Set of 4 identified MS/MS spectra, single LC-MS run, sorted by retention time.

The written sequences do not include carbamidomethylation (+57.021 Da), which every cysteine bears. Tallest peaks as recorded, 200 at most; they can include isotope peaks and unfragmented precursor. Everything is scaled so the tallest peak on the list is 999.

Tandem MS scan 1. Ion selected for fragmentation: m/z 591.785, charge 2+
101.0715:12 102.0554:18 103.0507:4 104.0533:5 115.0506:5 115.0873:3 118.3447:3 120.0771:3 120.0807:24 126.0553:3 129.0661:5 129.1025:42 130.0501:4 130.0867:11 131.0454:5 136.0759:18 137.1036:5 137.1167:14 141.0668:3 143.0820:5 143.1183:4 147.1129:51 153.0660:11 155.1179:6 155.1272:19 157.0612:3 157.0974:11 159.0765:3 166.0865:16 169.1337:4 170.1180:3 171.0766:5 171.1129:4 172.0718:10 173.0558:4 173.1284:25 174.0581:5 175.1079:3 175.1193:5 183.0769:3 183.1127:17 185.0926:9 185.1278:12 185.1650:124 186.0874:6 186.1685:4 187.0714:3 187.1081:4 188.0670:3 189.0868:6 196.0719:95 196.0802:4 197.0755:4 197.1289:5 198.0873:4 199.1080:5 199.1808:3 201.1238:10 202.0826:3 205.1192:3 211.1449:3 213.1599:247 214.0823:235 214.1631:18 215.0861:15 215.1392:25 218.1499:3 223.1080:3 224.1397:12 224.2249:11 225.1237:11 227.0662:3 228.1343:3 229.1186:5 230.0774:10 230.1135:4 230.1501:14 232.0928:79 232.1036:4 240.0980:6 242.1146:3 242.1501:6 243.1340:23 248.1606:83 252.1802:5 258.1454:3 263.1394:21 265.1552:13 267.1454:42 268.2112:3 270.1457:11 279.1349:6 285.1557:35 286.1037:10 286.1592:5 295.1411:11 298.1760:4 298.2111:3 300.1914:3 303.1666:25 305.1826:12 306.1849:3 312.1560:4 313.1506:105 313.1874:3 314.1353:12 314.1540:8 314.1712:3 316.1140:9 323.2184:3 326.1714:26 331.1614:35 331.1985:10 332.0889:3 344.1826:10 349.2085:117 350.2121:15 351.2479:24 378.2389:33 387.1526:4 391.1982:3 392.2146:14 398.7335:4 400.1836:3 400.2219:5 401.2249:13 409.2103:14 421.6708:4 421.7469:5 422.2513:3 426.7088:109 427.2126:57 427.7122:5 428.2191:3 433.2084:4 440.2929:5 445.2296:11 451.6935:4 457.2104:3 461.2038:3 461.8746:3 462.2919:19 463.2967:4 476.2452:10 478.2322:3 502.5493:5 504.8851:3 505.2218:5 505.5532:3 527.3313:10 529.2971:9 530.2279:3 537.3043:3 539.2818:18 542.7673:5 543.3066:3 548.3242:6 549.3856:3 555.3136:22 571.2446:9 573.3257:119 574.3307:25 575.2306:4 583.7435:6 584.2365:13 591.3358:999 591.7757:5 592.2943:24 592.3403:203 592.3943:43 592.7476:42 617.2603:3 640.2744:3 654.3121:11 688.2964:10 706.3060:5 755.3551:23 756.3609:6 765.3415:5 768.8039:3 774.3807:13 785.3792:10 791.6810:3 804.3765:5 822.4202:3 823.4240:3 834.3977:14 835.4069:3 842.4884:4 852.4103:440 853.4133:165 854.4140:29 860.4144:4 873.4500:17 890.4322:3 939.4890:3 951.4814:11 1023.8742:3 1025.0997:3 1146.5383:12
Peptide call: [Carbamyl]-STVPTDFSSAK, firm
Chemical formula: C50H79N13O20; Explained intensity: 33%; From protein: Leukocyte surface antigen CD47 (CD47, Q08722); Neutral mass: 1181.555 Da
Fragment matches: 852.41 [y8+], 214.08 [b2-H2O+], 853.41 [y8+ 13C], 426.71 [y8++], 313.15 [b3-H2O+], 232.09 [b2+], 427.21 [y8++ 13C], 147.11 [y1+], 129.10 [y1-H2O+], 331.16 [b3+], 854.41 [y8+ 13C2], 303.17 [a3+], 120.08 [immonium F], 755.36 [y7+], 539.28 [y5+], 215.09 [b2-H2O+ 13C], 834.40 [y8-H2O+], 392.21 [y4+], 314.14 [internal PTD], 305.18 [y3+], 130.09 [y1-NH3+], 654.31 [y6+], 951.48 [y9+], 270.15 [y5++], 476.25 [y9++], 201.12 [y2-NH3+], 314.15 [b3-H2O+ 13C], 756.36 [y7+ 13C], 199.11 [internal PT], 197.13 [internal VP], 131.05 [b1+], 427.71 [y8++ 13C2], 169.13 [internal VP-CO], 103.05 [a1+], 171.11 [internal PT-CO], 298.18 [internal TVP], 218.15 [y2+], 835.41 [y8-H2O+ 13C], 461.20 [internal PTDF], 159.08 [internal SA], 141.07 [internal SA-H2O], 306.18 [y3+ 13C]

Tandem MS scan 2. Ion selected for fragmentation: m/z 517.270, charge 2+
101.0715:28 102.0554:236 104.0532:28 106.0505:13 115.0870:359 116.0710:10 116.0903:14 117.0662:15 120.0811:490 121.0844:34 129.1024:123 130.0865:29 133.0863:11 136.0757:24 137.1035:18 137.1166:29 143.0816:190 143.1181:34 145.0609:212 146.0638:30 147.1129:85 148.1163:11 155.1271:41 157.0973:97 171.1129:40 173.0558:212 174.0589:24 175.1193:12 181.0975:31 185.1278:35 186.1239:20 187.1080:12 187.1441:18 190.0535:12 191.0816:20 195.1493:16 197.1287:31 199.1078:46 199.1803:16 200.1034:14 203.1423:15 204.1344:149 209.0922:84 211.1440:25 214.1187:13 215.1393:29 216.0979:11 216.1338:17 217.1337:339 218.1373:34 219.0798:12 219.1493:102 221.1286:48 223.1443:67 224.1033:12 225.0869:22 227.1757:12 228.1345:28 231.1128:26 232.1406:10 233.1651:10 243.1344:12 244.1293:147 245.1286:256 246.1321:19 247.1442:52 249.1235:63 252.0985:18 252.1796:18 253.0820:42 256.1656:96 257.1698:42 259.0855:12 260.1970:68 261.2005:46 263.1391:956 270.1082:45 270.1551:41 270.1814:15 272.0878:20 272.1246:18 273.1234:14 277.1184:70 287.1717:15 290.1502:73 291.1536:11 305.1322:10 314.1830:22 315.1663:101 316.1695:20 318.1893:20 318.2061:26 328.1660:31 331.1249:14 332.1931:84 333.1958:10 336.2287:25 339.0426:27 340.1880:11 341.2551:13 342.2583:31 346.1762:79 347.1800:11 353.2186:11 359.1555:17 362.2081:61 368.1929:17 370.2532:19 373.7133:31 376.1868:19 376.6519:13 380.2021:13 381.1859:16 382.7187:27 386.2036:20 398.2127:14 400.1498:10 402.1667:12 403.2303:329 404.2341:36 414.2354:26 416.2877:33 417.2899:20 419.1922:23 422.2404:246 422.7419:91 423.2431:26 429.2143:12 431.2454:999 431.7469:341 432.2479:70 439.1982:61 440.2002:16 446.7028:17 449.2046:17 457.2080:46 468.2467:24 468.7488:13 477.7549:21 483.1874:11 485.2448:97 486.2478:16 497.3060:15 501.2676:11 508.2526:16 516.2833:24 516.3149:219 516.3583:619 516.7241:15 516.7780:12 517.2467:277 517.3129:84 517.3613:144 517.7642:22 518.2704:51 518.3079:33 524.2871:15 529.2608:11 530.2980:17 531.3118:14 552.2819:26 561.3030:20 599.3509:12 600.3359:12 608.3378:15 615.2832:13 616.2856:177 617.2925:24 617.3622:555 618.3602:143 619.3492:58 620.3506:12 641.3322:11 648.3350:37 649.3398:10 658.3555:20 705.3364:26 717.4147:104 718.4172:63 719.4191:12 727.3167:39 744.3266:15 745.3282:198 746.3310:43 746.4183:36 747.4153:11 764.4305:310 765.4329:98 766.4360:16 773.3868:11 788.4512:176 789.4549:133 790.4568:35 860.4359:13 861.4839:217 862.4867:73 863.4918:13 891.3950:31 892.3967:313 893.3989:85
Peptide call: [Carbamyl]-EPFTIAQGK, firm
Chemical formula: C46H72N12O15; Explained intensity: 48%; From protein: Protein DEK (DEK, P35659); Neutral mass: 1032.525 Da
Fragment matches: 431.25 [y8++], 617.36 [y6+], 120.08 [immonium F], 431.75 [y8++ 13C], 217.13 [internal PF-CO], 403.23 [y4+], 764.43 [y7+], 245.13 [internal PF], 422.24 [y8-H2O++], 102.06 [immonium E], 861.48 [y8+], 145.06 [a1+], 173.06 [b1+], 204.13 [y2+], 618.36 [y6+ 13C], 129.10 [y1-H2O+], 315.17 [y3-NH3+], 765.43 [y7+ 13C], 422.74 [y8-H2O++ 13C], 147.11 [y1+], 332.19 [y3+], 346.18 [internal PFT], 862.49 [y8+ 13C], 432.25 [y8++ 13C2], 249.12 [internal FT], 362.21 [internal FTI], 221.13 [internal FT-CO], 270.11 [b2+], 404.23 [y4+ 13C], 746.42 [y7-H2O+], 185.13 [internal IA], 121.08 [immonium F 13C], 218.14 [internal PF-CO 13C], 197.13 [internal TI-H2O], 373.71 [y7-H2O++], 328.17 [internal PFT-H2O], 146.06 [a1+ 13C], 130.09 [y1-NH3+], 215.14 [internal TI], 101.07 [immonium Q], 382.72 [y7++], 231.11 [internal FT-H2O], 423.24 [y8-H2O++ 13C2], 414.24 [internal TIAQ], 174.06 [b1+ 13C], 314.18 [y3-H2O+], 186.12 [y2-H2O+], 316.17 [y3-NH3+ 13C], 658.36 [internal PFTIAQ], 386.20 [y4-NH3+], 246.13 [internal PF 13C], 252.10 [b2-H2O+], 187.14 [internal TI-CO], 530.30 [internal PFTIA], 766.44 [y7+ 13C2], 200.10 [internal AQ], 863.49 [y8+ 13C2], 187.11 [y2-NH3+], 599.35 [y6-H2O+], 600.34 [y6-NH3+], 347.18 [internal PFT 13C], 148.12 [y1+ 13C], 747.42 [y7-H2O+ 13C], 333.20 [y3+ 13C]

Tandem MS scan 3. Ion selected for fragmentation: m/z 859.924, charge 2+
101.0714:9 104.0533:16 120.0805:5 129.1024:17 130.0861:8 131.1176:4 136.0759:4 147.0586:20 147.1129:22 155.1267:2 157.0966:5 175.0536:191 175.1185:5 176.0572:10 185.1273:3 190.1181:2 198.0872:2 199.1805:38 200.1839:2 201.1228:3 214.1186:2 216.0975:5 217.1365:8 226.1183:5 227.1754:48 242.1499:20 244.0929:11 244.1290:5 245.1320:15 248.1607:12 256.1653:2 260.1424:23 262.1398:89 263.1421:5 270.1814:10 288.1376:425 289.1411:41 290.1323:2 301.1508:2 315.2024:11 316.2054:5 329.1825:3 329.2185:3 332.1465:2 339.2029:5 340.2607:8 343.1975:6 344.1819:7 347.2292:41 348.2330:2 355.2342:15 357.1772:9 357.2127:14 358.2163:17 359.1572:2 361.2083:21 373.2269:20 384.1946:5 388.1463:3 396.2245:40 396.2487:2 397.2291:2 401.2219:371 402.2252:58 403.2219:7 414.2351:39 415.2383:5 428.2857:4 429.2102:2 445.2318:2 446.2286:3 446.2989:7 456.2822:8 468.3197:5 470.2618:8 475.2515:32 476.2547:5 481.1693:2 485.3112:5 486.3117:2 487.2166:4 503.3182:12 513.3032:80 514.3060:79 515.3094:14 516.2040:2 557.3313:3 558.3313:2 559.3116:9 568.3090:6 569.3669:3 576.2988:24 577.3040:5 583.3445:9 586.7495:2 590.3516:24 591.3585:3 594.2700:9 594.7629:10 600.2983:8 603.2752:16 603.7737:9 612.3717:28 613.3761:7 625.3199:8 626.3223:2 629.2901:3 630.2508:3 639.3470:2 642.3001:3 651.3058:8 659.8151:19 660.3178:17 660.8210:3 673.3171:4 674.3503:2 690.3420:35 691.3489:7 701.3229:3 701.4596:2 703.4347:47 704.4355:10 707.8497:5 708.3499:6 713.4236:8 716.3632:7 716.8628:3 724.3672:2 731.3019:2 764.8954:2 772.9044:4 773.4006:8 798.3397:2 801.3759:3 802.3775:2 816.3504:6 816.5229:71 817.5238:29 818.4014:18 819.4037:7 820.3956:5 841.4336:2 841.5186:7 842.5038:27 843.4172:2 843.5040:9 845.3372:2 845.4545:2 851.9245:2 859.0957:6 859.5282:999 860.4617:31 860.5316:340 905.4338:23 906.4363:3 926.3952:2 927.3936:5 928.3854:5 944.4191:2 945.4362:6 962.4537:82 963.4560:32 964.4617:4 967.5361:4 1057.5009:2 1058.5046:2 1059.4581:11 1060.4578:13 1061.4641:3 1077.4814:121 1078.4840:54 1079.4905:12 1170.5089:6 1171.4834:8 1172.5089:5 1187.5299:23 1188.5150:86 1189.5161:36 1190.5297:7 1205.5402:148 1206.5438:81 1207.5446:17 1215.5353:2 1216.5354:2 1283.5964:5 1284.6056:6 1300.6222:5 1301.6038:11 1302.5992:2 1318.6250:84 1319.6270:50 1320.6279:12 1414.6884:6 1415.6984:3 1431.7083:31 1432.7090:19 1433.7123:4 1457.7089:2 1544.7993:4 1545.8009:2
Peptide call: [Carbamyl]-MILIQDGSQNTNVDK, firm
Chemical formula: C70H119N21O27S; Explained intensity: 55%; From protein: Far upstream element-binding protein 2 (KHSRP, Q92945); Neutral mass: 1717.833 Da
Fragment matches: 288.14 [b2+], 401.22 [b3+], 175.05 [b1+], 1205.54 [y11+], 1077.48 [y10+], 262.14 [y2+], 1188.52 [y11-NH3+], 1318.63 [y12+], 962.45 [y9+], 1206.54 [y11+ 13C], 402.23 [b3+ 13C], 1078.48 [y10+ 13C], 1319.63 [y12+ 13C], 227.18 [internal IL], 289.14 [b2+ 13C], 199.18 [internal IL-CO], 1189.52 [y11-NH3+ 13C], 690.34 [y6+], 475.25 [y4+], 963.46 [y9+ 13C], 1431.71 [y13+], 576.30 [y5+], 905.43 [y8+], 1187.53 [y11-H2O+], 260.14 [a2+], 147.11 [y1+], 361.21 [y3+], 147.06 [a1+], 373.23 [a3+], 242.15 [internal IQ], 1432.71 [y13+ 13C], 659.82 [y12++], 818.40 [y7+], 1207.54 [y11+ 13C2], 660.32 [y12++ 13C], 129.10 [y1-H2O+], 104.05 [immonium M], 603.28 [y11++], 355.23 [internal LIQ], 1060.46 [y10-NH3+], 1079.49 [y10+ 13C2], 1320.63 [y12+ 13C2], 244.09 [internal QD], 1301.60 [y12-NH3+], 176.06 [b1+ 13C], 594.76 [y11-NH3++], 594.27 [y11-H2O++], 357.18 [internal IQD], 603.77 [y11++ 13C], 101.07 [immonium Q], 130.09 [y1-NH3+], 340.26 [internal ILI], 651.31 [y12-NH3++], 773.40 [y14++ 13C], 470.26 [internal LIQD], 819.40 [y7+ 13C], 1190.53 [y11-NH3+ 13C2], 716.36 [y13++], 691.35 [y6+ 13C], 344.18 [y3-NH3+], 708.35 [y13-NH3++ 13C], 1414.69 [y13-NH3+], 945.44 [y9-NH3+], 343.20 [y3-H2O+], 216.10 [internal SQ], 707.85 [y13-NH3++], 577.30 [y5+ 13C], 468.32 [internal ILIQ], 263.14 [y2+ 13C], 1300.62 [y12-H2O+], 476.25 [y4+ 13C], 244.13 [y2-H2O+], 772.90 [y14++], 1544.80 [y14+], 964.46 [y9+ 13C2], 1433.71 [y13+ 13C2], 673.32 [y6-NH3+], 660.82 [y12++ 13C2], 1415.70 [y13-NH3+ 13C], 801.38 [y7-NH3+], 906.44 [y8+ 13C], 388.15 [internal QDGS], 1061.46 [y10-NH3+ 13C], 716.86 [y13++ 13C], 1545.80 [y14+ 13C], 200.18 [internal IL-CO 13C], 214.12 [internal NV], 1457.71 [b13+], 802.38 [y7-NH3+ 13C], 1302.60 [y12-NH3+ 13C], 429.21 [internal NTNV], 198.09 [internal SQ-H2O]

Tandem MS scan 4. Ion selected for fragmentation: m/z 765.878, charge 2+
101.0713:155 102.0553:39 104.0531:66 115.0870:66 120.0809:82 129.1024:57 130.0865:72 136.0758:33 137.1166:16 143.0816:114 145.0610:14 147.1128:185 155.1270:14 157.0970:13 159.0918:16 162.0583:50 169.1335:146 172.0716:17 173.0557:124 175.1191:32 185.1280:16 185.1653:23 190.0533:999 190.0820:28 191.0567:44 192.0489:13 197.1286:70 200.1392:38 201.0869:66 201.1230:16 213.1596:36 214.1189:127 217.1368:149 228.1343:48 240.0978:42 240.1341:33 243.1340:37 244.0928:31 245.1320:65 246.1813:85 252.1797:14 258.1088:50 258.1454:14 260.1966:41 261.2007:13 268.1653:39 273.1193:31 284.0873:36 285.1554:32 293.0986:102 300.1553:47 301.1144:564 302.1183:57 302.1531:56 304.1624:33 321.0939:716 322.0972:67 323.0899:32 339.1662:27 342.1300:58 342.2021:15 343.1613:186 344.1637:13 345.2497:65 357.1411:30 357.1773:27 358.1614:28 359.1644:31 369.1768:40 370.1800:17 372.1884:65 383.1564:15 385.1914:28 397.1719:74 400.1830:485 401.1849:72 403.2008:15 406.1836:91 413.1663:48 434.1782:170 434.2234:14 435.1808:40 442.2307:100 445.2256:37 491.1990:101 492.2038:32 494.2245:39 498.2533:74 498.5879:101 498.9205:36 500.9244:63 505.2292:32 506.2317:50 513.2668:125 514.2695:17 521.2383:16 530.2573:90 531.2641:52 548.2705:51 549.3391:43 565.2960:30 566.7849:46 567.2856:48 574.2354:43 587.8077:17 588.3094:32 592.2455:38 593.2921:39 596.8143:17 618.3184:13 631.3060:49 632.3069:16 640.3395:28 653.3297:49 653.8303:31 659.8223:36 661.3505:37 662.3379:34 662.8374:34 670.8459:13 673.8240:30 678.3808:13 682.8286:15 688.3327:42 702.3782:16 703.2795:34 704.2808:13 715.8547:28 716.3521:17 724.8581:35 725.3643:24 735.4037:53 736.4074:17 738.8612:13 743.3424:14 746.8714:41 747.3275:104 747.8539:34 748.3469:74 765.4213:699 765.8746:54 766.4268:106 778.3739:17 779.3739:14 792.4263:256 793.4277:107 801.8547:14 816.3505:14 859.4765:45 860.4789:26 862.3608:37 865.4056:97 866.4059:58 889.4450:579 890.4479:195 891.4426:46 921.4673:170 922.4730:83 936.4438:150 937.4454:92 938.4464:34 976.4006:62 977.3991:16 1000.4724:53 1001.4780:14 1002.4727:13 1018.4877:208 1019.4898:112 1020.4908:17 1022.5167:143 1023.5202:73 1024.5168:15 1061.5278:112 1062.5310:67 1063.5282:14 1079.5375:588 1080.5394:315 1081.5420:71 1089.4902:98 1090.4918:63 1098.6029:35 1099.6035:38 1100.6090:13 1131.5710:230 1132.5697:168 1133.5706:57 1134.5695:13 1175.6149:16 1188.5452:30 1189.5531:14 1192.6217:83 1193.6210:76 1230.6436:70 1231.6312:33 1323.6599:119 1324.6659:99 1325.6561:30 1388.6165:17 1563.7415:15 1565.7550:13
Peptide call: [Carbamyl]-EQVLEPMLNGTEK, firm
Chemical formula: C64H107N17O24S; Explained intensity: 28%; From protein: DNA topoisomerase 2-alpha (TOP2A, P11388); Neutral mass: 1529.741 Da
Fragment matches: 889.45 [y8+], 301.11 [b2+], 400.18 [b3+], 1131.57 [y10+], 1018.49 [y9+], 890.45 [y8+ 13C], 147.11 [y1+], 1132.57 [y10+ 13C], 101.07 [immonium Q], 513.27 [b4+], 173.06 [b1+], 1019.49 [y9+ 13C], 530.26 [y5-H2O+], 401.18 [b3+ 13C], 130.09 [y1-NH3+], 1230.64 [y11+], 104.05 [immonium M], 372.19 [a3+], 1133.57 [y10+ 13C2], 302.12 [b2+ 13C], 129.10 [y1-H2O+], 765.87 [precursor++], 1000.47 [y9-H2O+], 531.26 [y5-H2O+ 13C], 548.27 [y5+], 102.06 [immonium E], 445.23 [y8++], 661.35 [y6+], 284.09 [b2-NH3+], 285.16 [internal LNG], 273.12 [a2+], 1020.49 [y9+ 13C2], 514.27 [b4+ 13C], 383.16 [b3-NH3+], 342.20 [internal VLE], 258.15 [y2-H2O+], 1001.48 [y9-H2O+ 13C], 434.22 [y4+], 145.06 [a1+], 1002.47 [y9-H2O+ 13C2], 670.85 [y12-H2O++], 1134.57 [y10+ 13C3]

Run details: The sample material stems from Homo sapiens. The sample: material: cells; strain: 143B.TK- and its rho0 derivative (mixed); method: SILAC labelling, Q Exactive; silac mix: rho0 cells versus parental 143B.TK- cells. The enzyme used for digestion was trypsin. Peptide fragmentation: HCD.